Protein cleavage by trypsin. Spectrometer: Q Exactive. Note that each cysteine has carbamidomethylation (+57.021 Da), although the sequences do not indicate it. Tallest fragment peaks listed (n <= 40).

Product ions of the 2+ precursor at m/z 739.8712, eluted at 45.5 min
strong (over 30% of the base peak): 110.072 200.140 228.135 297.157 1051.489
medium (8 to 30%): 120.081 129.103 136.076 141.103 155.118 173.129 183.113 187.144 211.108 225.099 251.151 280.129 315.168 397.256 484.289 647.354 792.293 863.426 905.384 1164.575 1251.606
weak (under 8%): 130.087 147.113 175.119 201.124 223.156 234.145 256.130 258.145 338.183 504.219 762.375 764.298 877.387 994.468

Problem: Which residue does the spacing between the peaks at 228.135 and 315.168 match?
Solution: The peaks are 87.033 apart, matching serine (S) with residue mass 87.032.

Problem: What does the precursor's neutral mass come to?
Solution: 1477.728 Da [(m/z − 1.00728) × 2].

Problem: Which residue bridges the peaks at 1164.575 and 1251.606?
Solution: Here the gap is 87.031, a match for serine (S) with its residue mass of 87.032.

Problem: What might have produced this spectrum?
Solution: NLSLGMTDYSHLK
Assignment confidence: high

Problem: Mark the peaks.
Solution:
m/z 110.072: imm(H)
m/z 129.103: y1-H2O
m/z 130.087: y1-NH3
m/z 136.076: imm(Y)
m/z 147.113: y1
m/z 173.129: int. LS-CO
m/z 183.113: int. LS-H2O
m/z 200.140: a2
m/z 201.124: int. LS
m/z 211.108: b2-NH3
m/z 223.156: int. HL-CO
m/z 225.099: int. SH
m/z 228.135: b2
m/z 251.151: int. HL
m/z 258.145: int. SLG
m/z 297.157: b3-H2O
m/z 315.168: b3
m/z 338.183: int. SHL
m/z 397.256: y3
m/z 484.289: y4
m/z 647.354: y5
m/z 762.375: y6
m/z 863.426: y7
m/z 994.468: y8
m/z 1051.489: y9
m/z 1164.575: y10
m/z 1251.606: y11

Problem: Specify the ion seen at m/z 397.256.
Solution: The annotation at m/z 397.256 is y3, which stands for the last 3 residues (HLK), charge 1+.